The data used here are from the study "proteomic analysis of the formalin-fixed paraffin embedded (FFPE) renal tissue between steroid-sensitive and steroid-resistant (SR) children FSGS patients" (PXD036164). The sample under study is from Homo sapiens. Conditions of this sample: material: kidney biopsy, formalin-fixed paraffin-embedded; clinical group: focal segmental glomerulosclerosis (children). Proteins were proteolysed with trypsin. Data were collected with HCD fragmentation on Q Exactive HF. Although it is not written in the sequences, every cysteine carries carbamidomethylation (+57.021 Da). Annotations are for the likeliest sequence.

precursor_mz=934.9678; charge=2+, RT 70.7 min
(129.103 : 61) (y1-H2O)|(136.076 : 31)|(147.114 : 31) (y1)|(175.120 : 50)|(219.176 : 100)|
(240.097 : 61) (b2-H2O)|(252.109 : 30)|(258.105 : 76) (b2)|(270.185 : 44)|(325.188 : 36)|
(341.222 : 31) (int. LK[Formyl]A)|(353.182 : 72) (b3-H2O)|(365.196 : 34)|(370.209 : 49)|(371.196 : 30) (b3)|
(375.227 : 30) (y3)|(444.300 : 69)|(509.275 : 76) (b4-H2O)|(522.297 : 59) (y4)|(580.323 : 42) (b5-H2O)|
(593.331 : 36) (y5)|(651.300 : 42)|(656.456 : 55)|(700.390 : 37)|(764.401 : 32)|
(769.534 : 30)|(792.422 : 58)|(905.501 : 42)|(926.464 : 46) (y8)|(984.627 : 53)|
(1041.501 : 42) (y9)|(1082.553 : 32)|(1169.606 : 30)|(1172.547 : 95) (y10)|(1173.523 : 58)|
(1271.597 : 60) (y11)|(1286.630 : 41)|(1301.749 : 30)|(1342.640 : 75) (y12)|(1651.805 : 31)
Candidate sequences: {"EQLK[Formyl]AVMDDFAAFVEK": "90%"}
Precursor mass error: +9.9 ppm; Explained intensity: 48%; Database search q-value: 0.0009; From protein: Albumin (ALB, P02768)